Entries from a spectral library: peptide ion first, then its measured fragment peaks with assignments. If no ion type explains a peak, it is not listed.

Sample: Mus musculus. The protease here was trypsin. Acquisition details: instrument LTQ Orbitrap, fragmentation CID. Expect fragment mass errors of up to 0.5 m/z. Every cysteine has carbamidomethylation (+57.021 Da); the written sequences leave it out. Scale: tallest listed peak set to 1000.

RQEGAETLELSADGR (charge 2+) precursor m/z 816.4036
232.2 : 110 = y2
414.3 : 120 = b3
618.3 : 199 = y6
671.3 : 208 = b6
772.4 : 67 = b7
807.8 : 862 = p-H2O++
885.6 : 91 = b8
886.5 : 43 = b8 iso1
961.6 : 168 = y9
962.6 : 127 = y9 iso1
997.5 : 84 = b9-NH3
1014.5 : 301 = b9
1015.6 : 131 = b9 iso1
1090.6 : 44 = y10
1127.7 : 89 = b10
1128.7 : 64 = b10 iso1
1214.7 : 68 = b11
1218.6 : 329 = y12
1219.7 : 91 = y12 iso1
1329.8 : 46 = y13-H2O
1347.7 : 56 = y13
1383.7 : 192 = b13-NH3
1384.6 : 91 = b13-NH3 iso1
1400.6 : 1000 = b13
1401.7 : 580 = b13 iso1
1458.7 : 145 = y14-NH3
1459.6 : 90 = y14-NH3 iso1
1475.7 : 94 = y14
Estimated probability: 0.99